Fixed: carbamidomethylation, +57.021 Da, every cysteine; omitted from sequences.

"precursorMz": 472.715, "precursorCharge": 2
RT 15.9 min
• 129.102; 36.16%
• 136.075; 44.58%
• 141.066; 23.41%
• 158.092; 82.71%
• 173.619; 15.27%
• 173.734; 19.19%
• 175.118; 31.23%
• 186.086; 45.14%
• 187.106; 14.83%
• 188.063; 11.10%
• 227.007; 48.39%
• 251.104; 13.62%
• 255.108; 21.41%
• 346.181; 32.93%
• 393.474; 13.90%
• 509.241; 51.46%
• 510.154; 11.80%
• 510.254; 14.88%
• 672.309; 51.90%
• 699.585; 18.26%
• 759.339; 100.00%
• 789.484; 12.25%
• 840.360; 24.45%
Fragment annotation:
175.118: y1
346.181: y3
509.241: y4
672.309: y5
759.339: y6
186.086: b2
255.108: b3-18
158.092: a2
136.075: imm. Y
First choice: NASYYGNR (99%)
PTMs: none; Formula: C40H57N13O14; Monoisotopic mass: 943.4148 Da; Bonds covered: 5 of 7; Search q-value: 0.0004; Protein: DnaJ homolog subfamily C member 7 (DNAJC7, Q99615); Position in protein: 61-68; Species: Homo sapiens

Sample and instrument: Organism of origin: Homo sapiens. The sample: treatment: bait: KAT6A-TIF2 fusion. Protease for the digest: trypsin. Peptides were fragmented with HCD and the spectra were recorded on Orbitrap Exploris 480.